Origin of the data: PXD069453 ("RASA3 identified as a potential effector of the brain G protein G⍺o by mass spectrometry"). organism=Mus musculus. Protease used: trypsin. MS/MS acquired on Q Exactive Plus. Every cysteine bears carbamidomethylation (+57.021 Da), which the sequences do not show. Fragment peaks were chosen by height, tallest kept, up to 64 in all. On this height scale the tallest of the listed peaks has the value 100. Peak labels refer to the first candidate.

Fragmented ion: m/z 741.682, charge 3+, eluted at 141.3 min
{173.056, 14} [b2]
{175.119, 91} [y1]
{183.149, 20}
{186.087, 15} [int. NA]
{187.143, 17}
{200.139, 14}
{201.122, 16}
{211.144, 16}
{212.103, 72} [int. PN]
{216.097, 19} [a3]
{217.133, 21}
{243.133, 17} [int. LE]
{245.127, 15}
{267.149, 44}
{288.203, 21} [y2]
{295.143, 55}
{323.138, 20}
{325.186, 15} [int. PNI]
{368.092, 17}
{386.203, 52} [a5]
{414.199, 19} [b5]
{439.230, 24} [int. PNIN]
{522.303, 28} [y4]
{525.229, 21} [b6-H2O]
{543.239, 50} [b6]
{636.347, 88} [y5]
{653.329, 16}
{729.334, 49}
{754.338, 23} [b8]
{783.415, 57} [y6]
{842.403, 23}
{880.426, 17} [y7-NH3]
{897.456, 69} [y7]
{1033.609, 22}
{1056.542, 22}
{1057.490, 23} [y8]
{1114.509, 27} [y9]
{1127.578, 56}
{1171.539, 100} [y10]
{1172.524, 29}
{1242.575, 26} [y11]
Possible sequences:
1) N[Deamidated]GAGLEPNINAGGCNFNSFLR	highly likely
Elemental formula: C94H143N29O32S
Intensity explained: 65%
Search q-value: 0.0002
Source protein: Phospholipid phosphatase-related protein type 4 (Plppr4, Q7TME0)
Measured neutral mass: 2222.024 Da
Residues the ladder does not order: N1-G2, A3-L5, P7-N8, I9-N10, S18-F19